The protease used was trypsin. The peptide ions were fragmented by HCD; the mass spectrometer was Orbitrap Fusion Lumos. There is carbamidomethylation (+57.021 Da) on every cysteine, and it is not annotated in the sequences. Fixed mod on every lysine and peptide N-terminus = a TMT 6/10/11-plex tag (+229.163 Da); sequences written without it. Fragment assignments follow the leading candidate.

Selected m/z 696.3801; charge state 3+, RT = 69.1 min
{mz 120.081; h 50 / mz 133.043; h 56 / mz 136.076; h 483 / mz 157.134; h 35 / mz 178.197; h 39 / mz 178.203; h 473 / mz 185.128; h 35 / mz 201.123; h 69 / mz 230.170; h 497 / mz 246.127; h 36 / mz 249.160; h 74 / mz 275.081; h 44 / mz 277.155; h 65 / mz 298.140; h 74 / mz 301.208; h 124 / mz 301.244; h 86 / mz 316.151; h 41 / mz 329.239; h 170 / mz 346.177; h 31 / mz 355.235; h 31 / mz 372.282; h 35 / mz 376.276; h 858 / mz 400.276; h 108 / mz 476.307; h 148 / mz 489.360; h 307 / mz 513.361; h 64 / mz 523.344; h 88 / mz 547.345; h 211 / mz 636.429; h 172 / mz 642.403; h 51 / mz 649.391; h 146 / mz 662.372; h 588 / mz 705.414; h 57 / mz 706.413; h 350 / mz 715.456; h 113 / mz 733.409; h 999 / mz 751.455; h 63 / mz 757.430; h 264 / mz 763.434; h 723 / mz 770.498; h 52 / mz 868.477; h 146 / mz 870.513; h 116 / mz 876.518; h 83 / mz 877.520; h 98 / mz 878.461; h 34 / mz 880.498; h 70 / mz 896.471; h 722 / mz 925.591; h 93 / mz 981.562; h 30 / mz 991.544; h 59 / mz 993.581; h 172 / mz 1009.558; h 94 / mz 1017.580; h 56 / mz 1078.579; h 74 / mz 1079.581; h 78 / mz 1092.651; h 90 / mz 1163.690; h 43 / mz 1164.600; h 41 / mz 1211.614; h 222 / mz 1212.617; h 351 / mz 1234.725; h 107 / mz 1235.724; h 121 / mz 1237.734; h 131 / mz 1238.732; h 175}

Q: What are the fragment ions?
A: y1 (376.276) | y2 (489.360) | y3 (649.391) | y4 (706.413) | y5 (763.434) | y6 (876.518) | y7 (991.544) | y8 (1078.579) | b1 (329.239) | b2 (476.307) | b3 (547.345) | b4 (662.372) | b5 (733.409) | b6 (896.471) | b7 (1009.558) | b9 (1211.614) | b6-18 (878.461) | a1 (301.244) | a5 (705.414) | a6 (868.477) | a7 (981.562) | internal LS (201.123) | internal YL-28 (249.160) | internal GGC (275.081) | internal YL (277.155) | internal LSD-18 (298.140) | internal LSD (316.151) | imm(F) (120.081) | imm(C(cam)) (133.043) | imm(Y) (136.076) | whole tag (230.170) | y8 13C (1079.581)

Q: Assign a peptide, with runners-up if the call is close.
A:
1) VFAN(+0.98)AYLSDLGGCIK	99%

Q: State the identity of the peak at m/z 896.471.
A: The peak at m/z 896.471 belongs to b6, i.e. the first 6 residues (VFANAY), charge 1+.

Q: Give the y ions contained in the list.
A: y1, y2, y3, y4, y5, y6, y7 and y8.

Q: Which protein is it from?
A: Aldehyde dehydrogenase 1A1 (Aldh1a1, P24549), residues 114 to 128.

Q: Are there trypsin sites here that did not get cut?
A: Count: 0.